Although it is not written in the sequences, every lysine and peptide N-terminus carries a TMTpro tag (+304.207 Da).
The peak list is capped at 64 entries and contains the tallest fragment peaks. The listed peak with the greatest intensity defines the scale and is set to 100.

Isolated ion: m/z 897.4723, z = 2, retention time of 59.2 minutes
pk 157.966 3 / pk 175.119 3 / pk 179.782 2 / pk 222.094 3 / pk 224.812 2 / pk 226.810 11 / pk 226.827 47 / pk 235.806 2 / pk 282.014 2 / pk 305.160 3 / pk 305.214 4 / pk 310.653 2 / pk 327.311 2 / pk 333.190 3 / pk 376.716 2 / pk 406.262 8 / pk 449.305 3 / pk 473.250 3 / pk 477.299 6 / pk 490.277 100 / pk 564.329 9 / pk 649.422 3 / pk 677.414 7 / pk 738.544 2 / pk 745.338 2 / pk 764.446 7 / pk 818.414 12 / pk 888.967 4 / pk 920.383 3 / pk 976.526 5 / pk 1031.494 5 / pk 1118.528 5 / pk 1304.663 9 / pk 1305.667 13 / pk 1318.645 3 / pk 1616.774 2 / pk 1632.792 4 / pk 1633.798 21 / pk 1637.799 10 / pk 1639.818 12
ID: TASISPDVNDPAFR
Est. probability: 99%
Modified residues: only the fixed ones
Elemental formula: C72[13C]7H125N19[15N]2O26
Precursor mass error: +1.1 ppm
Matched intensity: 55%
Backbone bonds with an ion: 8 of 13
Observed mass: 1792.930 Da
Order not shown by the fragments: P6-D7, V8-D10, P11-F13
Assignments:
y1+	175.119
y2-NH3+	305.160
intact tag	305.214
b1+	406.262
a2+	449.305
y4-NH3+	473.250
b2+	477.299
y4+	490.277
b3+	564.329
a4+	649.422
b4+	677.414
b5+	764.446
y7+	818.414
b7+	976.526
b10+	1304.663
b10+ M+1	1305.667

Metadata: The protease here was trypsin. Analysis was carried out on Orbitrap Fusion Lumos.